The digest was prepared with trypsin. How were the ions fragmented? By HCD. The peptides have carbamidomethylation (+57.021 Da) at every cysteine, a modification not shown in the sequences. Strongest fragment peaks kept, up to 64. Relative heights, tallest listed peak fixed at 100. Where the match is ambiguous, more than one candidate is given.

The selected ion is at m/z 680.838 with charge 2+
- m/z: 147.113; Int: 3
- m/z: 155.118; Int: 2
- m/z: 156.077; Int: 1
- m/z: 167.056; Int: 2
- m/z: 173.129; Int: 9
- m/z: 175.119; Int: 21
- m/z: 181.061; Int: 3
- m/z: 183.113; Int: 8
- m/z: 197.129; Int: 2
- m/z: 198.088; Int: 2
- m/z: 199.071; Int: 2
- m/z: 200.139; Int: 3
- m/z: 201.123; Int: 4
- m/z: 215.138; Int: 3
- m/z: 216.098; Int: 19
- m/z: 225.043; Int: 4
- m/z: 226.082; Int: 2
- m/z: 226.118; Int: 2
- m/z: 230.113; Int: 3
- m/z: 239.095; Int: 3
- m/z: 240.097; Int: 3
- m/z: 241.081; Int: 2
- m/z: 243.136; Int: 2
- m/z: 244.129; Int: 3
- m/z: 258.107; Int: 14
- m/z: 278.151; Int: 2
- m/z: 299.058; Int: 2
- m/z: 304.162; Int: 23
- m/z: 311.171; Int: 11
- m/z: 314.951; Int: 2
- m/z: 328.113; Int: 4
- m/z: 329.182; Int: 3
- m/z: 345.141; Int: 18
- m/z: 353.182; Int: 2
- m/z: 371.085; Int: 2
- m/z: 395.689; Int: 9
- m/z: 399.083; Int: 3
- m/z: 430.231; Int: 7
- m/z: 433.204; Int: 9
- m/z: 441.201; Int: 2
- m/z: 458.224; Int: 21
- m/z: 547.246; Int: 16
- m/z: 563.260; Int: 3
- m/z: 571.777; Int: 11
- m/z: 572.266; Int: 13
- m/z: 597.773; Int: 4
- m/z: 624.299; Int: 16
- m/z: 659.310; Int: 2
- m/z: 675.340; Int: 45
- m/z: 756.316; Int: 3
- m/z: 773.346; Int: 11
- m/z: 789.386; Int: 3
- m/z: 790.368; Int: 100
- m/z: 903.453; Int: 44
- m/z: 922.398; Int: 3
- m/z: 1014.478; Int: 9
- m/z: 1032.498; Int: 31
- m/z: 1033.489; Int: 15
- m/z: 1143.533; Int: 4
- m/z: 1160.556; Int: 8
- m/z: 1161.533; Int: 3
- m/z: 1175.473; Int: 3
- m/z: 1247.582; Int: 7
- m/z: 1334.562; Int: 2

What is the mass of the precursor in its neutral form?
Subtract 1.00728 from the m/z and multiply the result by 2: 1359.661 Da.

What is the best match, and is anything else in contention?
LSQEIN(deam)KNEER
Confidence in the match: very strong, 98%

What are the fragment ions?
173.13 = a2, 175.12 = y1, 183.11 = b2-H2O, 198.09 = int(SQ-H2O), 201.12 = b2, 215.14 = int(EI-CO), 216.10 = int(SQ), 230.11 = int(QE-CO), 240.10 = int(QE-H2O), 243.14 = int(EI), 244.13 = int(N(deam)K), 258.11 = int(QE), 304.16 = y2, 311.17 = b3-H2O, 329.18 = b3, 345.14 = int(SQE), 395.69 = y6²⁺, 430.23 = a4, 433.20 = y3, 441.20 = b4-NH3, 458.22 = b4, 547.25 = y4, 571.78 = y9-H2O²⁺, 572.27 = y9-NH3²⁺, 624.30 = y10²⁺, 675.34 = y5, 773.35 = y6-NH3, 790.37 = y6, 903.45 = y7, 1014.48 = y8-H2O, 1032.50 = y8, 1143.53 = y9-NH3, 1160.56 = y9, 1247.58 = y10

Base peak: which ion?
That peak, m/z 790.368, is y6: the last 6 residues (NKNEER), charge 1+.

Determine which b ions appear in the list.
b2, b3 and b4.

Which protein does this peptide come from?
Lymphocyte cytosolic protein 2 (LCP2, Q13094), residues 68 to 78.

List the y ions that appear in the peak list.
y1, y2, y3, y4, y5, y6, y7, y8, y9 and y10.